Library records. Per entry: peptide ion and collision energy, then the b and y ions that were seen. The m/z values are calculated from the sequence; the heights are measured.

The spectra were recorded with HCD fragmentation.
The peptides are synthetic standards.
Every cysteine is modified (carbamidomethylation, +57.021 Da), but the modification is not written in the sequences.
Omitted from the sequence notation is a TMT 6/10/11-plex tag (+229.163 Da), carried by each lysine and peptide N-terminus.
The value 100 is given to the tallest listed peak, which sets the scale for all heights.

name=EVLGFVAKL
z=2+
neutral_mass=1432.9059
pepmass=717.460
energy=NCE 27
m/e	RA	ion
359.213	46	b(1)
458.281	49	b(2)
489.360	16	y(2)
560.397	27	y(3)
571.365	53	b(3)
628.387	15	b(4)
651.913	100	b(8)^2
659.465	18	y(4)
775.455	12	b(5)
806.534	7	y(5)
863.555	32	y(6)
874.524	12	b(6)
945.561	6	b(7)
976.639	19	y(7)
1075.708	12	y(8)
//

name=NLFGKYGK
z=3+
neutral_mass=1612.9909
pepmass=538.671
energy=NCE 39
m/e	RA	ion
344.213	100	b(1)
376.276	21	y(1)
433.297	52	y(2)
457.297	59	b(2)
477.313	12	y(4)^2
505.824	49	y(5)^2
509.826	29	b(5)^2
579.358	69	y(6)^2
591.358	16	b(6)^2
596.361	51	y(3)
604.366	26	b(3)
619.869	8	b(7)^2
635.900	47	y(7)^2
661.387	11	b(4)
953.618	2	y(4)
1010.640	8	y(5)
1157.708	4	y(6)
//

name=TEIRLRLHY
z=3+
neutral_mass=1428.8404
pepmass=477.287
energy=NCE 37
m/e	RA	ion
182.081	26	y(1)
319.140	34	y(2)
331.218	24	b(1)
365.226	12	b(4)^2
421.768	5	b(5)^2
460.260	100	b(2)
485.801	80	y(7)^2
499.819	8	b(6)^2
556.361	15	b(7)^2
573.345	10	b(3)
701.409	21	y(5)
//

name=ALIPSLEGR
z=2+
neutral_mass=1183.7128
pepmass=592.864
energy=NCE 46
m/e	RA	ion
175.119	59	y(1)
232.140	57	y(2)
301.207	81	b(1)
361.183	5	y(3)
414.291	100	b(2)
474.267	4	y(4)
527.375	64	b(3)
561.299	4	y(5)
624.428	1	b(4)
658.352	34	y(6)
711.460	16	b(5)
771.436	7	y(7)
824.544	1	b(6)
884.520	7	y(8)
//

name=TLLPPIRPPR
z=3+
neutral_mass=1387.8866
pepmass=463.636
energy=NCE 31
m/e	RA	ion
175.119	43	y(1)
185.116	1	y(3)^2
263.166	2	y(4)^2
272.172	10	y(2)
319.708	2	y(5)^2
331.218	32	b(1)
368.235	9	y(6)^2
369.224	32	y(3)
416.761	61	y(7)^2
444.302	100	b(2)
473.303	10	y(8)^2
//

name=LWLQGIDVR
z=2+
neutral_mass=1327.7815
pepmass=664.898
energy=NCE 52
m/e	RA	ion
175.119	79	y(1)
274.187	100	y(2)
343.254	58	b(1)
389.214	2	y(3)
529.334	25	b(2)
642.418	7	b(3)
770.476	3	b(4)
827.498	2	b(5)
//

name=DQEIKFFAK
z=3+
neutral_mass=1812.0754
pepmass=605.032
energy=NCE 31
m/e	RA	ion
345.197	60	b(1)
376.276	29	y(1)
447.313	44	y(2)
473.256	16	b(2)
536.824	93	b(5)^2
549.857	41	y(5)^2
594.381	43	y(3)
602.298	59	b(3)
606.399	90	y(6)^2
610.358	57	b(6)^2
670.921	22	y(7)^2
683.892	59	b(7)^2
715.382	17	b(4)
719.411	43	b(8)^2
734.950	100	y(8)^2
741.450	43	y(4)
1098.708	6	y(5)
//

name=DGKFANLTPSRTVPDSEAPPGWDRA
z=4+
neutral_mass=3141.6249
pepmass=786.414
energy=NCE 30
m/e	RA	ion
246.156	40	y(2)
399.698	40	y(7)^2
653.382	20	b(8)^2
686.718	60	b(15)^3
758.743	20	b(17)^3
782.422	100	b(18)^3
798.389	40	y(7)
1085.501	20	y(10)
//

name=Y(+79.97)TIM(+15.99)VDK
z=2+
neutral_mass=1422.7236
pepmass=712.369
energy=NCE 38
m/e	RA	ion
376.276	100	y(1)
473.200	33	b(1)
491.303	25	y(2)
574.248	28	b(2)
590.371	18	y(3)
687.332	26	b(3)
737.406	5	y(4)
834.367	7	b(4)
850.491	2	y(5)
933.435	3	b(5)
951.538	2	y(6)
1048.462	8	b(6)
//

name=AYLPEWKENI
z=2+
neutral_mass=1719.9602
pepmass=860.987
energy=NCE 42
m/e	RA	ion
301.207	81	b(1)
464.271	100	b(2)
577.355	46	b(3)
673.897	4	b(7)^2
674.407	2	b(4)
732.445	11	y(4)
738.419	3	b(8)^2
795.440	2	b(9)^2
803.450	13	b(5)
918.525	11	y(5)
989.529	4	b(6)
1047.567	3	y(6)
1144.620	19	y(7)
1257.704	2	y(8)
//